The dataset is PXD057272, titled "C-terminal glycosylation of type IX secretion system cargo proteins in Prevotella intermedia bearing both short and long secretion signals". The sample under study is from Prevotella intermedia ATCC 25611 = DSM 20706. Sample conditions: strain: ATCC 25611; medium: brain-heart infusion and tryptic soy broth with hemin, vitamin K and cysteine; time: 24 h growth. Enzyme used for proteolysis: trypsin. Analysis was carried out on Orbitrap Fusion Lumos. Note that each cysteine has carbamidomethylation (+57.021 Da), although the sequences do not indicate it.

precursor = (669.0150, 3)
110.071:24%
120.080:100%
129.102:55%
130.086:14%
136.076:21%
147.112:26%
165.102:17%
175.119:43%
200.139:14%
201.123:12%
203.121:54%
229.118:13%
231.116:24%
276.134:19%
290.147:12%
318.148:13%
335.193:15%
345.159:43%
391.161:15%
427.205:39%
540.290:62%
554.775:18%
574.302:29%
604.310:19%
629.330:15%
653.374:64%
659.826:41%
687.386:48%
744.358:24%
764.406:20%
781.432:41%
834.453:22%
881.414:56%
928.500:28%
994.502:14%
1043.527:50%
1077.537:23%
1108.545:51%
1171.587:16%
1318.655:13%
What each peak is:
  175.119 y_1 +R
  290.147 y_2 +D
  427.205 y_3 +H
  540.290 y_4 +L
  653.374 y_5 +L
  781.432 y_6 +Q
  928.500 y_7 +F
  1043.527 y_8 +D
  1171.587 y_9 +Q
  1318.655 y_10 +F
  659.826 y_10^2+
  231.116 b_4^2+
  574.302 b_5 +I
  687.386 b_6 +I
  834.453 b_7 +F
  1077.537 b_9 +QD
  764.406 y_6-17
  120.080 b_2-18^2+
  335.193 b_6-18^2+
  276.134 internal FQ
  318.148 internal M[+15.9949]GI
  391.161 internal FQD
  110.071 imm H
What it could be:
- KQM[+15.9949]GIIFQDFQLLHDR	99%
Formula: C90H141N25O25S
Mass error: -1.0 ppm
Explained intensity: 62%
Bonds covered: 12 of 15
Further peaks fit a co-eluting peptide: MVNLHDFFSTK, charge 2, m/z 669.83; its peaks: y_1 147.112, b_3 345.159, y_5 629.330, y_6 744.358, y_7 881.414, y_8 994.502, y_9 1108.545